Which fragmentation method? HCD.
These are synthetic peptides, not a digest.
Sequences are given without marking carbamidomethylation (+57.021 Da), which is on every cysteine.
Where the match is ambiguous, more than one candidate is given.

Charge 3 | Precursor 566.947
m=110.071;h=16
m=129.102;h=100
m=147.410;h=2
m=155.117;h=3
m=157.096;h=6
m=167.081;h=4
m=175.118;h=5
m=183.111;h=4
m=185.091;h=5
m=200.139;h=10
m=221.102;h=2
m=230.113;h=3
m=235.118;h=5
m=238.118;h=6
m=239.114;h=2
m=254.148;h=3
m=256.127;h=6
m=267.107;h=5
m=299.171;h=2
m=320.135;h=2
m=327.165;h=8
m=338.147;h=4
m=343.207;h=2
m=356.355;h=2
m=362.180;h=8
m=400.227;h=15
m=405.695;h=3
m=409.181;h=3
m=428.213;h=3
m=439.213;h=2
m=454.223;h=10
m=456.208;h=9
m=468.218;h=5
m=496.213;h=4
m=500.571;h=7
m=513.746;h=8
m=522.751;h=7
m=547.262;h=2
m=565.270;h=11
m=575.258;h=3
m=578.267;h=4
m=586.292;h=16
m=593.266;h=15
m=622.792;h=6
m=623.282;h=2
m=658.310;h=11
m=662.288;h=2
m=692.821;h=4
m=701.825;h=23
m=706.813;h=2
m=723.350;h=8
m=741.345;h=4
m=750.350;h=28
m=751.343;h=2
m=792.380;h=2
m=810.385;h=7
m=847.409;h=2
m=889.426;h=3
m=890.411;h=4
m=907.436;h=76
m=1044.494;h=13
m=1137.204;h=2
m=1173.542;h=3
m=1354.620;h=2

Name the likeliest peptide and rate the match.
AKPSAAEHPSHGEGPAR (prob. 99%)

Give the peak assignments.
[(175.118, "y1"), (343.207, "y3"), (400.227, "y4"), (586.292, "y6"), (723.350, "y7"), (362.180, "y7++"), (810.385, "y8"), (405.695, "y8++"), (907.436, "y9"), (454.223, "y9++"), (1044.494, "y10"), (522.751, "y10++"), (1173.542, "y11"), (622.792, "y12++"), (658.310, "y13++"), (701.825, "y14++"), (468.218, "y14+++"), (750.350, "y15++"), (500.571, "y15+++"), (200.139, "b2"), (792.380, "y8-H2O"), (889.426, "y9-H2O"), (890.411, "y9-NH3"), (513.746, "y10-H2O++"), (578.267, "y11-H2O++"), (692.821, "y14-H2O++"), (741.345, "y15-H2O++"), (183.111, "b2-NH3"), (157.096, "PS-CO internal"), (167.081, "PS-H2O internal"), (185.091, "PS internal"), (230.113, "SAA internal"), (235.118, "HP internal"), (238.118, "PSA-H2O internal"), (239.114, "EH-CO internal"), (256.127, "PSA internal"), (267.107, "EH internal"), (320.135, "AEH-H2O internal"), (327.165, "PSAA internal"), (338.147, "AEH internal"), (409.181, "AAEH internal"), (456.208, "PSAAE internal"), (593.266, "PSAAEH internal"), (110.071, "imm(H)")]